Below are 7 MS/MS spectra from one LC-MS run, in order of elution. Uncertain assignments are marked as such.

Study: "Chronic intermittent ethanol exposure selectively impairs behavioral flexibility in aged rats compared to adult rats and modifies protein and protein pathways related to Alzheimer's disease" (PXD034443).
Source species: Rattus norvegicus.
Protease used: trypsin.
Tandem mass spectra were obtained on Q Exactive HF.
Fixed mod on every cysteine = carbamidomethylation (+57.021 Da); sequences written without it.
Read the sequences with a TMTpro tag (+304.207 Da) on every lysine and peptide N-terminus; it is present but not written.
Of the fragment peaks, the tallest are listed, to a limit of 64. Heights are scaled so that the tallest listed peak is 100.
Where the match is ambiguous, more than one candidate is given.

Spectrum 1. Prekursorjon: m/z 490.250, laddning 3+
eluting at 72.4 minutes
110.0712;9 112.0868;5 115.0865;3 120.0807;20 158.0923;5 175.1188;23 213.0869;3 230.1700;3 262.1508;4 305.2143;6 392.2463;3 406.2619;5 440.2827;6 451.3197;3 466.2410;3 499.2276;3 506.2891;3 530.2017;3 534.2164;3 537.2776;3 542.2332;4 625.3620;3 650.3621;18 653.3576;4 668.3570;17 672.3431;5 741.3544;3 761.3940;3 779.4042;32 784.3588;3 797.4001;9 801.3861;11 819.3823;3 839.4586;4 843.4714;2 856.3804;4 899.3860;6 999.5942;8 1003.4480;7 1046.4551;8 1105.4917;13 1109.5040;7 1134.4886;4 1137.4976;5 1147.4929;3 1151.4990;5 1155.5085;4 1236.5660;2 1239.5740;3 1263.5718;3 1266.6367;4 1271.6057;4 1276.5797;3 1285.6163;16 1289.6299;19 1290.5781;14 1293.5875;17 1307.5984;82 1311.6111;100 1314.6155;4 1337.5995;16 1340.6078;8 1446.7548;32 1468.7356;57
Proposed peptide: TFDEIASGFR plus a sodium ion in place of a proton (+21.982 Da), site not determined (0.90)
Protein: Solute carrier family 2, facilitated glucose transporter member 1 (Slc2a1, P11167)
Residues: 459-468
Peak assignments:
110.0712;9[none] 112.0868;5[R-NH3 immonium] 115.0865;3[none] 120.0807;20[F immonium] 158.0923;5[y1-NH3] 175.1188;23[y1] 213.0869;3[none] 230.1700;3[none] 262.1508;4[none] 305.2143;6[intact tag] 392.2463;3[none] 406.2619;5[b1] 440.2827;6[none] 451.3197;3[none] 466.2410;3[y4] 499.2276;3[none] 506.2891;3[none] 530.2017;3[none] 534.2164;3[none] 537.2776;3[y5] 542.2332;4[none] 625.3620;3[none] 650.3621;18[y6] 653.3576;4[none] 668.3570;17[b3] 672.3431;5[none] 741.3544;3[none] 761.3940;3[none] 779.4042;32[none] 784.3588;3[y7-NH3] 797.4001;9[none] 801.3861;11[y7] 819.3823;3[b4] 839.4586;4[none] 843.4714;2[none] 856.3804;4[none] 899.3860;6[y8-NH3] 999.5942;8[none] 1003.4480;7[none] 1046.4551;8[y9-NH3] 1105.4917;13[none] 1109.5040;7[none] 1134.4886;4[none] 1137.4976;5[none] 1147.4929;3[none] 1151.4990;5[none] 1155.5085;4[none] 1236.5660;2[none] 1239.5740;3[none] 1263.5718;3[none] 1266.6367;4[none] 1271.6057;4[none] 1276.5797;3[none] 1285.6163;16[none] 1289.6299;19[none] 1290.5781;14[none] 1293.5875;17[none] 1307.5984;82[none] 1311.6111;100[none] 1314.6155;4[none] 1337.5995;16[none] 1340.6078;8[none] 1446.7548;32[none] 1468.7356;57[parent]

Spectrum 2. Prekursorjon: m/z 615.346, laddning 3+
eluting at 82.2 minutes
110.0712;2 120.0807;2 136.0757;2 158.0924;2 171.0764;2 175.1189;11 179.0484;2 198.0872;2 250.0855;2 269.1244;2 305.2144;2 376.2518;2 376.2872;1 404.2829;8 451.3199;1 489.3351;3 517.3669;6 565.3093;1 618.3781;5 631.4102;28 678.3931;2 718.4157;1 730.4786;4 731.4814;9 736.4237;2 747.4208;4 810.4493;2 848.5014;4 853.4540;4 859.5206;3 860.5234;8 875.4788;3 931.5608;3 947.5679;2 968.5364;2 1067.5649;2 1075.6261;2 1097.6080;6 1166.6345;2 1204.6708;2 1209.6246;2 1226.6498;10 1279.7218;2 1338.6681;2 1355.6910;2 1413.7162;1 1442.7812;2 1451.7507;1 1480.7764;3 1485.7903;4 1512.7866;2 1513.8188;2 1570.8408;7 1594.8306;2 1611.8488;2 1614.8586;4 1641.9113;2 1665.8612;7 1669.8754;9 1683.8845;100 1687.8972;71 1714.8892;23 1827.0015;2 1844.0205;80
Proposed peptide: AIEEQVAVIYAGVR, carrying a sodium ion in place of a proton (+21.982 Da) at an undetermined site (0.40)
Peak assignments:
110.0712;2[none] 120.0807;2[none] 136.0757;2[Y immonium] 158.0924;2[y1-NH3] 171.0764;2[none] 175.1189;11[y1] 179.0484;2[none] 198.0872;2[none] 250.0855;2[none] 269.1244;2[none] 305.2144;2[intact tag] 376.2518;2[b1] 376.2872;1[none] 404.2829;8[none] 451.3199;1[none] 489.3351;3[b2] 517.3669;6[none] 565.3093;1[y5] 618.3781;5[b3] 631.4102;28[none] 678.3931;2[y6] 718.4157;1[none] 730.4786;4[none] 731.4814;9[none] 736.4237;2[none] 747.4208;4[none] 810.4493;2[none] 848.5014;4[y8] 853.4540;4[none] 859.5206;3[none] 860.5234;8[none] 875.4788;3[none] 931.5608;3[none] 947.5679;2[y9] 968.5364;2[none] 1067.5649;2[b7] 1075.6261;2[y10] 1097.6080;6[none] 1166.6345;2[b8] 1204.6708;2[none] 1209.6246;2[y11-NH3] 1226.6498;10[y11] 1279.7218;2[b9] 1338.6681;2[y12-NH3] 1355.6910;2[y12] 1413.7162;1[none] 1442.7812;2[b10] 1451.7507;1[y13-NH3] 1480.7764;3[none] 1485.7903;4[none] 1512.7866;2[none] 1513.8188;2[b11] 1570.8408;7[b12] 1594.8306;2[none] 1611.8488;2[none] 1614.8586;4[none] 1641.9113;2[none] 1665.8612;7[none] 1669.8754;9[none] 1683.8845;100[none] 1687.8972;71[none] 1714.8892;23[none] 1827.0015;2[none] 1844.0205;80[parent]

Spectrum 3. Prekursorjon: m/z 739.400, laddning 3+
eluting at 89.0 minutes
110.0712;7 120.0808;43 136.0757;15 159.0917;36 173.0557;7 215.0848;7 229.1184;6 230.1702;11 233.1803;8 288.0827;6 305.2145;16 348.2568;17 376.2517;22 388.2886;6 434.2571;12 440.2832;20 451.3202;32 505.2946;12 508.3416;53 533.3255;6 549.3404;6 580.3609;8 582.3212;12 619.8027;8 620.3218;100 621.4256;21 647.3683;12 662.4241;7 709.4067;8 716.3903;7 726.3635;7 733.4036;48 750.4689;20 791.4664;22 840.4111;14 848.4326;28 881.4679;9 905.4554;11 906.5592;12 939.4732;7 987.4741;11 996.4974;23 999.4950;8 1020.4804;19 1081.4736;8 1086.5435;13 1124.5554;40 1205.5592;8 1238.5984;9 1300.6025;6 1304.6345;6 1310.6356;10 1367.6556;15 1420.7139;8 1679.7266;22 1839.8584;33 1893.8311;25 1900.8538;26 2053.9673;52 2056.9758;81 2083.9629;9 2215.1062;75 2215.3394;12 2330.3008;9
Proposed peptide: DINSFDQWGVELGK (0.99)
Matched intensity: 33%
Protein: Glucose-6-phosphate isomerase (Gpi, Q6P6V0)
Residues: 506-519
Stretches of unproven order: D1-I2, S4-F5
Peak assignments:
110.0712;7[none] 120.0808;43[F immonium] 136.0757;15[none] 159.0917;36[W immonium] 173.0557;7[none] 215.0848;7[none] 229.1184;6[none] 230.1702;11[none] 233.1803;8[none] 288.0827;6[none] 305.2145;16[intact tag] 348.2568;17[none] 376.2517;22[none] 388.2886;6[none] 434.2571;12[none] 440.2832;20[none] 451.3202;32[y1] 505.2946;12[none] 508.3416;53[y2] 533.3255;6[b2] 549.3404;6[none] 580.3609;8[none] 582.3212;12[none] 619.8027;8[none] 620.3218;100[none] 621.4256;21[y3] 647.3683;12[b3] 662.4241;7[none] 709.4067;8[none] 716.3903;7[b4-H2O] 726.3635;7[none] 733.4036;48[parent-H2O^3] 750.4689;20[y4] 791.4664;22[none] 840.4111;14[none] 848.4326;28[none] 881.4679;9[b5] 905.4554;11[none] 906.5592;12[y6] 939.4732;7[none] 987.4741;11[none] 996.4974;23[b6] 999.4950;8[none] 1020.4804;19[none] 1081.4736;8[none] 1086.5435;13[none] 1124.5554;40[b7] 1205.5592;8[none] 1238.5984;9[none] 1300.6025;6[none] 1304.6345;6[none] 1310.6356;10[b8] 1367.6556;15[b9] 1420.7139;8[none] 1679.7266;22[none] 1839.8584;33[none] 1893.8311;25[none] 1900.8538;26[none] 2053.9673;52[none] 2056.9758;81[none] 2083.9629;9[none] 2215.1062;75[none] 2215.3394;12[none] 2330.3008;9[none]

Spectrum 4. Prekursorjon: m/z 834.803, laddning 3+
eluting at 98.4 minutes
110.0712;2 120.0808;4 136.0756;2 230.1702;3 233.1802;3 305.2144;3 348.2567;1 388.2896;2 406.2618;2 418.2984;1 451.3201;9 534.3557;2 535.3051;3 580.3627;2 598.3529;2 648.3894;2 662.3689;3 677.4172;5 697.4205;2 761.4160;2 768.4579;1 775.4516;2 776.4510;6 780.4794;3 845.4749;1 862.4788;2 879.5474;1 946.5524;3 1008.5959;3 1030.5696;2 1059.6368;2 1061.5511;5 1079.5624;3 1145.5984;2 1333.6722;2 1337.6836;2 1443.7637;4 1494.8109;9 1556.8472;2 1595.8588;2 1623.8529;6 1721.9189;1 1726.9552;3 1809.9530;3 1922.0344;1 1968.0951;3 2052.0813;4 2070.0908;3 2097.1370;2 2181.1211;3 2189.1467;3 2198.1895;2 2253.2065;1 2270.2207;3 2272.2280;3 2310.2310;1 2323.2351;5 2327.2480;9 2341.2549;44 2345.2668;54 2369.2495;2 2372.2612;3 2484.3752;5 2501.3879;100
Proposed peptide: TELQGLIGQLDEVSLEK + a sodium ion in place of a proton (+21.982 Da) (site open) (0.90)
Protein: BAG family molecular chaperone regulator 5 (Bag5, Q5QJC9)
Residues: 308-324
Peak assignments:
110.0712;2[none] 120.0808;4[none] 136.0756;2[none] 230.1702;3[none] 233.1802;3[none] 305.2144;3[intact tag] 348.2567;1[none] 388.2896;2[none] 406.2618;2[b1] 418.2984;1[none] 451.3201;9[y1] 534.3557;2[none] 535.3051;3[b2] 580.3627;2[y2] 598.3529;2[none] 648.3894;2[b3] 662.3689;3[none] 677.4172;5[none] 697.4205;2[none] 761.4160;2[none] 768.4579;1[none] 775.4516;2[none] 776.4510;6[b4] 780.4794;3[y4] 845.4749;1[none] 862.4788;2[none] 879.5474;1[y5] 946.5524;3[b6] 1008.5959;3[y6] 1030.5696;2[none] 1059.6368;2[b7] 1061.5511;5[none] 1079.5624;3[none] 1145.5984;2[y7] 1333.6722;2[none] 1337.6836;2[none] 1443.7637;4[y10] 1494.8109;9[b11] 1556.8472;2[y11] 1595.8588;2[a12] 1623.8529;6[b12] 1721.9189;1[none] 1726.9552;3[y13] 1809.9530;3[b14] 1922.0344;1[none] 1968.0951;3[y15] 2052.0813;4[b16] 2070.0908;3[none] 2097.1370;2[y16] 2181.1211;3[none] 2189.1467;3[none] 2198.1895;2[none] 2253.2065;1[none] 2270.2207;3[none] 2272.2280;3[none] 2310.2310;1[none] 2323.2351;5[none] 2327.2480;9[none] 2341.2549;44[none] 2345.2668;54[none] 2369.2495;2[none] 2372.2612;3[none] 2484.3752;5[none] 2501.3879;100[none]

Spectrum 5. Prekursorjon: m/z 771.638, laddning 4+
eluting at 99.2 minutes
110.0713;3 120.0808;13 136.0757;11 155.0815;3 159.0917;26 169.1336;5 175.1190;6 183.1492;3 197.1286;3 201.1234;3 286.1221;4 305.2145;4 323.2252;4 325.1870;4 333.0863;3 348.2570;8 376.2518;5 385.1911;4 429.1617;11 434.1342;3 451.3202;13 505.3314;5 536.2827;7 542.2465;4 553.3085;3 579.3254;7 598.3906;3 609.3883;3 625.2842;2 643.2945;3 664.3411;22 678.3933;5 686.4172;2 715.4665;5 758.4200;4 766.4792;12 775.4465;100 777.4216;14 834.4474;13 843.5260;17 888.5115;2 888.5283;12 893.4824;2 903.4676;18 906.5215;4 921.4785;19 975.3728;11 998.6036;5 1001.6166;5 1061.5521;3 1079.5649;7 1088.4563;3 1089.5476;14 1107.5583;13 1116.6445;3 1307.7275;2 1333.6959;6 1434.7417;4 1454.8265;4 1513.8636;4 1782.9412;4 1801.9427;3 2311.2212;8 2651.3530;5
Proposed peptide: ACQLGSWPTDDLTGCDLIPVQYLR at M+1 (0.99)
Matched intensity: 70%
Protein: Metabotropic glutamate receptor 5 (Grm5, P31424)
Residues: 550-573
Stretches of unproven order: P8-L12, G14-C15, Q21-L23
Peak assignments:
110.0713;3[none] 120.0808;13[none] 136.0757;11[Y immonium] 155.0815;3[none] 159.0917;26[W immonium] 169.1336;5[internal-PV-CO] 175.1190;6[y1] 183.1492;3[none] 197.1286;3[internal-PV] 201.1234;3[none] 286.1221;4[none] 305.2145;4[intact tag] 323.2252;4[none] 325.1870;4[internal-PVQ] 333.0863;3[internal-GCD] 348.2570;8[a1] 376.2518;5[b1] 385.1911;4[none] 429.1617;11[internal-PTDD] 434.1342;3[internal-TGCD] 451.3202;13[none] 505.3314;5[none] 536.2827;7[b2] 542.2465;4[internal-PTDDL] 553.3085;3[none] 579.3254;7[y4] 598.3906;3[none] 609.3883;3[none] 625.2842;2[none] 643.2945;3[internal-PTDDLT] 664.3411;22[b3] 678.3933;5[y5] 686.4172;2[none] 715.4665;5[none] 758.4200;4[y6-NH3] 766.4792;12[none] 775.4465;100[y6] 777.4216;14[b4] 834.4474;13[b5] 843.5260;17[none] 888.5115;2[none] 888.5283;12[y7] 893.4824;2[a6] 903.4676;18[b6-H2O] 906.5215;4[none] 921.4785;19[b6] 975.3728;11[none] 998.6036;5[none] 1001.6166;5[y8] 1061.5521;3[none] 1079.5649;7[a7] 1088.4563;3[none] 1089.5476;14[b7-H2O] 1107.5583;13[b7] 1116.6445;3[y9] 1307.7275;2[none] 1333.6959;6[y11] 1434.7417;4[y12] 1454.8265;4[none] 1513.8636;4[none] 1782.9412;4[none] 1801.9427;3[none] 2311.2212;8[none] 2651.3530;5[none]

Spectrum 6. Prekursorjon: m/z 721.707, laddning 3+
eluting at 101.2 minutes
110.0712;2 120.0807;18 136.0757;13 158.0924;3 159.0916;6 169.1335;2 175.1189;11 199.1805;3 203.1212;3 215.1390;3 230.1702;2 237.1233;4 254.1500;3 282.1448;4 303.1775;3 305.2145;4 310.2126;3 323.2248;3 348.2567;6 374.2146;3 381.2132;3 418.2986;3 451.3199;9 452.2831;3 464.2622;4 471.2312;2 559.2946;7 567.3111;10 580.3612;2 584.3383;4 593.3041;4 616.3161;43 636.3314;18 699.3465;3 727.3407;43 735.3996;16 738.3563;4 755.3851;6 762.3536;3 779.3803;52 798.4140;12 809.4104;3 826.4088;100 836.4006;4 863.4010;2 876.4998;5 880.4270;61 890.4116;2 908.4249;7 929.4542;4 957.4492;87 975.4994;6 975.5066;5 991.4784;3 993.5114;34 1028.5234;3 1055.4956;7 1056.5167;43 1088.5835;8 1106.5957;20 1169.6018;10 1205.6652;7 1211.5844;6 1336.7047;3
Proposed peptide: FDCVMVLLTYGANAGAR at M+1 (0.99)
Matched intensity: 80%
Protein: 85/88 kDa calcium-independent phospholipase A2 (Pla2g6, P97570)
Residues: 330-346
Stretches of unproven order: A12-N13, G15-A16
Peak assignments:
110.0712;2[none] 120.0807;18[F immonium] 136.0757;13[Y immonium] 158.0924;3[y1-NH3] 159.0916;6[none] 169.1335;2[none] 175.1189;11[y1] 199.1805;3[none] 203.1212;3[none] 215.1390;3[internal-LT] 230.1702;2[none] 237.1233;4[none] 254.1500;3[none] 282.1448;4[none] 303.1775;3[y3] 305.2145;4[intact tag] 310.2126;3[none] 323.2248;3[none] 348.2567;6[none] 374.2146;3[y4] 381.2132;3[none] 418.2986;3[none] 451.3199;9[none] 452.2831;3[b1] 464.2622;4[none] 471.2312;2[y5-NH3] 559.2946;7[y6] 567.3111;10[b2] 580.3612;2[none] 584.3383;4[none] 593.3041;4[none] 616.3161;43[y7] 636.3314;18[none] 699.3465;3[a3] 727.3407;43[b3] 735.3996;16[none] 738.3563;4[none] 755.3851;6[none] 762.3536;3[y8-NH3] 779.3803;52[y8] 798.4140;12[a4] 809.4104;3[none] 826.4088;100[b4] 836.4006;4[none] 863.4010;2[y9-NH3] 876.4998;5[none] 880.4270;61[y9] 890.4116;2[none] 908.4249;7[none] 929.4542;4[a5] 957.4492;87[b5] 975.4994;6[y10-H2O] 975.5066;5[none] 991.4784;3[none] 993.5114;34[y10] 1028.5234;3[a6] 1055.4956;7[none] 1056.5167;43[b6] 1088.5835;8[y11-H2O] 1106.5957;20[y11] 1169.6018;10[b7] 1205.6652;7[y12] 1211.5844;6[none] 1336.7047;3[y13]

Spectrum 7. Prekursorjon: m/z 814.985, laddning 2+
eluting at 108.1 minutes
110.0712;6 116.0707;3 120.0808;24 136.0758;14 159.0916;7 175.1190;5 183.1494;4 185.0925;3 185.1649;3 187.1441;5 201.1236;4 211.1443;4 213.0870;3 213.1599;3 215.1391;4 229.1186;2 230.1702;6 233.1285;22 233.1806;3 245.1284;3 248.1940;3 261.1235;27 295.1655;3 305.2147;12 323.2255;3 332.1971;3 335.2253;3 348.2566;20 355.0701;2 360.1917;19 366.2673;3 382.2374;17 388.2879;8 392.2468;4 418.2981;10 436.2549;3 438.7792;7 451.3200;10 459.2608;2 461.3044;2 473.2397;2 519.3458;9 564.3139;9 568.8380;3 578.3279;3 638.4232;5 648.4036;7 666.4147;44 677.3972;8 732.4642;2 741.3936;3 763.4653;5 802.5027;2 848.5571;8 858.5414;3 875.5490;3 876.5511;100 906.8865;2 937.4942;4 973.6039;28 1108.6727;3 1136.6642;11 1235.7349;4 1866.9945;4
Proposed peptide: LTFPLPYVVLY (0.99)
Matched intensity: 67%
Protein: Adaptor protein, phosphotyrosine interacting with PH domain and leucine zipper 1 (Appl1, A0ABK0M7T7)
Residues: 576-586
Stretches of unproven order: L10-Y11
Peak assignments:
110.0712;6[none] 116.0707;3[none] 120.0808;24[F immonium] 136.0758;14[Y immonium] 159.0916;7[none] 175.1190;5[none] 183.1494;4[internal-PL-CO] 185.0925;3[none] 185.1649;3[internal-VL-CO] 187.1441;5[none] 201.1236;4[none] 211.1443;4[internal-PL] 213.0870;3[none] 213.1599;3[internal-VL] 215.1391;4[none] 229.1186;2[none] 230.1702;6[none] 233.1285;22[internal-PY-CO] 233.1806;3[none] 245.1284;3[internal-FP] 248.1940;3[none] 261.1235;27[internal-PY] 295.1655;3[y2] 305.2147;12[intact tag] 323.2255;3[none] 332.1971;3[none] 335.2253;3[none] 348.2566;20[none] 355.0701;2[none] 360.1917;19[internal-PYV] 366.2673;3[none] 382.2374;17[none] 388.2879;8[none] 392.2468;4[none] 418.2981;10[b1] 436.2549;3[none] 438.7792;7[none] 451.3200;10[none] 459.2608;2[internal-TFPL] 461.3044;2[none] 473.2397;2[none] 519.3458;9[b2] 564.3139;9[none] 568.8380;3[none] 578.3279;3[none] 638.4232;5[a3] 648.4036;7[b3-H2O] 666.4147;44[b3] 677.3972;8[none] 732.4642;2[none] 741.3936;3[none] 763.4653;5[b4] 802.5027;2[none] 848.5571;8[a5] 858.5414;3[b5-H2O] 875.5490;3[none] 876.5511;100[b5] 906.8865;2[none] 937.4942;4[none] 973.6039;28[b6] 1108.6727;3[a7] 1136.6642;11[b7] 1235.7349;4[b8] 1866.9945;4[none]